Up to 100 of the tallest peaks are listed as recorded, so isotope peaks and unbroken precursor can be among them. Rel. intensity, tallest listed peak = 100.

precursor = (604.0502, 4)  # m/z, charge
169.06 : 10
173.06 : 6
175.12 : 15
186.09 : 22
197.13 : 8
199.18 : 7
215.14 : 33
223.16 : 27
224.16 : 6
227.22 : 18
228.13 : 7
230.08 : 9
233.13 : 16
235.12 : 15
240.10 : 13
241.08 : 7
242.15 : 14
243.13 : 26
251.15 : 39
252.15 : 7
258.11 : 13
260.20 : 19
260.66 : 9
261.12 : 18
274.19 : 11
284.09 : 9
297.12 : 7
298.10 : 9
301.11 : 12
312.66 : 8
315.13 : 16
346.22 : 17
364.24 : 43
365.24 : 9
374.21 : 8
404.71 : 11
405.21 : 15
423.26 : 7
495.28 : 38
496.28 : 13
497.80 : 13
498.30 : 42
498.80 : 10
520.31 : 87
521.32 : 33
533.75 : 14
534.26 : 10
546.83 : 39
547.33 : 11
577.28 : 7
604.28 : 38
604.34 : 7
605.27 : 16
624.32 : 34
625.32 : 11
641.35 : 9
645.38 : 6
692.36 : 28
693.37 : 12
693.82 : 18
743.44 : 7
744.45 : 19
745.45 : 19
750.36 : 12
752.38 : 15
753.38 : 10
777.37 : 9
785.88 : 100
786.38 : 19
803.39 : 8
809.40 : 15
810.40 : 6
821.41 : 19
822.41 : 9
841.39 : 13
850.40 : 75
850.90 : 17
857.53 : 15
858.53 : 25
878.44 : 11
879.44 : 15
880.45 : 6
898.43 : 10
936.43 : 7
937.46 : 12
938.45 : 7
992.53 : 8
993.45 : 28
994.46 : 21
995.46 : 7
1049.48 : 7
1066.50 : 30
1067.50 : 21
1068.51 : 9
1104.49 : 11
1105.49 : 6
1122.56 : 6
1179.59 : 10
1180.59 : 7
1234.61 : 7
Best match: HIIMEQGQEILQGDEGDPYLK
Confidence in the match: 99%
Alternative assignments: none found
PTMs: none
Formula: C105H165N27O36S
Theoretical neutral mass: 2412.1631 Da
Matched intensity: 47%
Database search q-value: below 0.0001
Organism: Danio rerio
Observed mass: 2412.172 Da
Residues whose order the peaks leave open: H1-I2, L11-Q12, G16-D17, L20-K21
What each peak is: a2 223.16 | a2 M+1 224.16 | b2 251.15 | b2 M+1 252.15 | y2 260.20 | y4^2 260.66 | internal EQG-H2O 297.12 | internal QGD 301.11 | b5^2 312.66 | internal EQG 315.13 | b3-H2O 346.22 | b3 364.24 | b3 M+1 365.24 | internal PYL 374.21 | b7^2 405.21 | y3 423.26 | b4 495.28 | b4 M+1 496.28 | y4 520.31 | y4 M+1 521.32 | b9^2 533.75 | b9^2 M+1 534.26 | b5 624.32 | b5 M+1 625.32 | y6 692.36 | y6 M+1 693.37 | b6 752.38 | b6 M+1 753.38 | y7-H2O 803.39 | b7 809.40 | b7 M+1 810.40 | y7 821.41 | y7 M+1 822.41 | y8 936.43 | b8 937.46 | y9 993.45 | y9 M+1 994.46 | y9 M+2 995.46 | b9-NH3 1049.48 | b9 1066.50 | b9 M+1 1067.50 | b9 M+2 1068.51 | y10-NH3 1104.49 | y10-NH3 M+1 1105.49 | b10 1179.59 | b10 M+1 1180.59 | y11 1234.61

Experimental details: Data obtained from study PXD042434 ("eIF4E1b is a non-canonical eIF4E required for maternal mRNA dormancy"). Species of origin: Danio rerio. Enzyme used for proteolysis: trypsin. The technique used to fragment the peptides was HCD.